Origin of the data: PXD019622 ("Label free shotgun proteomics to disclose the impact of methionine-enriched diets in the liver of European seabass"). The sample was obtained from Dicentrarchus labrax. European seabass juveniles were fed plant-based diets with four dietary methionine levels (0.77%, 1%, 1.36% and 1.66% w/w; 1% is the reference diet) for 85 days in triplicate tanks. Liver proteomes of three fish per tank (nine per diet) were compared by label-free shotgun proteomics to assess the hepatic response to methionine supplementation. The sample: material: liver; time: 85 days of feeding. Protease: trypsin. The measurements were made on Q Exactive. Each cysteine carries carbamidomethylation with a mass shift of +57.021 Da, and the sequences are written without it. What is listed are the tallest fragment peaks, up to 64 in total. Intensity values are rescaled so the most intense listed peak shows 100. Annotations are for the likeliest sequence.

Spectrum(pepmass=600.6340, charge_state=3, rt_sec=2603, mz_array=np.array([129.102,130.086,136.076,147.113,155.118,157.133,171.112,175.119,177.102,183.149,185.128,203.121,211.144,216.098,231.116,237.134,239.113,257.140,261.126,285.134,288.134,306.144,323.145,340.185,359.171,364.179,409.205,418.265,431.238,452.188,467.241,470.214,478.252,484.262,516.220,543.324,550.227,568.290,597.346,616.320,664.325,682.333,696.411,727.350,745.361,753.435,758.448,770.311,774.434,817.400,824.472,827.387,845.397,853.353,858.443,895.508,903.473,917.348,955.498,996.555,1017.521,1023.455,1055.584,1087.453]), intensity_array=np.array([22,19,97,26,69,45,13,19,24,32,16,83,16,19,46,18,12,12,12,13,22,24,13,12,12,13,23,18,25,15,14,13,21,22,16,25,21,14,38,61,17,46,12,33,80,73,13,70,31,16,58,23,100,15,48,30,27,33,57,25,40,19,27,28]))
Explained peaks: y(1) +K 147.113, y(3) +HF 431.238, y(5) +GQ 616.320, y(6) +E 745.361, y(7) +L 858.443, y(8) +P 955.498, y(8)(2+) 478.252, b(2) +VM 231.116, b(4) +VH 467.241, b(5) +T 568.290, b(6) +N 682.333, b(7) +Y 845.397, b(14)(2+) 827.387, y(1)-H2O 129.102, y(1)-NH3 130.086, y(6)-H2O 727.350, y(6)-H2O(2+) 364.179, b(6)-H2O 664.325, a(2) 203.121, a(7) 817.400, internal-PL-CO 183.149, internal-PL 211.144, internal-TN 216.098, internal-VH 237.134, internal-HT 239.113, internal-HF-CO 257.140, internal-HF 285.134, internal-GQH 323.145, internal-PLE 340.185, internal-EGQH 452.188, internal-GQHF 470.214, internal-HTNY 516.220, Imm-Y 136.076
Best candidate: VMVHTNYPLEGQHFK
Confidence: 99%
Close rivals: none
Mods: none; Elemental formula: C82H122N22O22S; Theoretical neutral mass: 1798.8825 Da; Error: -1.3 ppm; Explained intensity: 54%; Backbone bonds with an ion: 10 of 14; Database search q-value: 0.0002; Protein match: Glycogen debranching enzyme (agla, A0A8C4DB78); Residues whose order the peaks leave open: V1-M2, V3-H4, G11-Q12, H13-F14
Another precursor seems to contribute: IGLM[+15.9949]GYNCEK (2+), giving b(2) 171.112, y(4) 550.227, y(6) 770.311, y(7) 917.348, y(9) 1087.453